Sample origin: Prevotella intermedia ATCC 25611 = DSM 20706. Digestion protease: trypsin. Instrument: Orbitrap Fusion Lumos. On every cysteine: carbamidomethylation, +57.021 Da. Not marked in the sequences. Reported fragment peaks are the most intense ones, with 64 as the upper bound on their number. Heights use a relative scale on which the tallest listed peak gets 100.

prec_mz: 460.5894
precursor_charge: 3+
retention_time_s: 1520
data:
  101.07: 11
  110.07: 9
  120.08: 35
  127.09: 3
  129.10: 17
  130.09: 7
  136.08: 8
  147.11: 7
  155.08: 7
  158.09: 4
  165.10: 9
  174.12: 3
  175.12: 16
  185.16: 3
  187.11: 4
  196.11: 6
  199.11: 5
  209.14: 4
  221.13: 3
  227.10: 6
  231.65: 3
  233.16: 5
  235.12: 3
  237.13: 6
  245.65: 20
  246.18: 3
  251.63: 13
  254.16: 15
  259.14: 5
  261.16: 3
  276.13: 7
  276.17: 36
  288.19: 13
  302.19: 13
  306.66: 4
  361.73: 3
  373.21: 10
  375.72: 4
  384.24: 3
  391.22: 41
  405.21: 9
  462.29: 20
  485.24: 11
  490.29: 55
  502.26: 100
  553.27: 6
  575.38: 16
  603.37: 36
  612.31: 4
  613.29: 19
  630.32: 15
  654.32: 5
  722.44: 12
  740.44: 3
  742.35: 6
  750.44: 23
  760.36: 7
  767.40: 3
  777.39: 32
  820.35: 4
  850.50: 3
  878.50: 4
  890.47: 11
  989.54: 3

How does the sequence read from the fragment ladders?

The neutral mass calculated from the precursor m/z 460.5894 and charge 3+ is 1378.746 Da.

The y series goes from the C-terminus, and its starting value is water plus a proton (19.018):
y1 175.12: +156.10 = R
y2 276.17: +101.05 = T
y3 405.21: +129.04 = E
y4 502.26: +97.05 = P
y5 630.32: +128.06 = Q
y6 777.39: +147.07 = F
y7 890.47: +113.08 = L/I
y8 989.54: +99.07 = V
MH+ - last y ion: 390.21 = a gap (residues unknown)

Series: b; read from: N-terminus; start: a proton (1.007):
b2 254.16: +253.15 = a gap (could be P + R, in either order)
b3 391.22: +137.06 = H
b4 490.29: +99.07 = V
b5 603.37: +113.08 = L/I
b6 750.44: +147.07 = F
b7 878.50: +128.06 = Q

Sequence with mass gaps: <253.15>HVLFQPETR. L = Leu or Ile.

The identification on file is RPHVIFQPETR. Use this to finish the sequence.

The gap of 253.15 is RP, calculated 253.154.
Its calculated mass is 1378.747 Da, and the precursor gives 1378.746.

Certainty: high
Annotation: Imm-Q at 101.07 | Imm-H at 110.07 | Imm-F at 120.08 | y1-NH3+ at 158.09 | y1+ at 175.12 | b3-H2O++ at 187.11 | b3++ at 196.11 | internal PE-CO at 199.11 | internal PE at 227.10 | internal IF-CO at 233.16 | internal PH at 235.12 | b2-NH3+ at 237.13 | b4++ at 245.65 | y4++ at 251.63 | b2+ at 254.16 | y2-NH3+ at 259.14 | internal IF at 261.16 | internal FQ at 276.13 | y2+ at 276.17 | b5++ at 302.19 | y5-H2O++ at 306.66 | b3-H2O+ at 373.21 | b6++ at 375.72 | b3+ at 391.22 | y3+ at 405.21 | a4+ at 462.29 | y4-NH3+ at 485.24 | b4+ at 490.29 | y4+ at 502.26 | a5+ at 575.38 | b5+ at 603.37 | y5-H2O+ at 612.31 | y5-NH3+ at 613.29 | y5+ at 630.32 | a6+ at 722.44 | b6+ at 750.44 | y6-NH3+ at 760.36 | y6+ at 777.39 | a7+ at 850.50 | b7+ at 878.50 | y7+ at 890.47 | y8+ at 989.54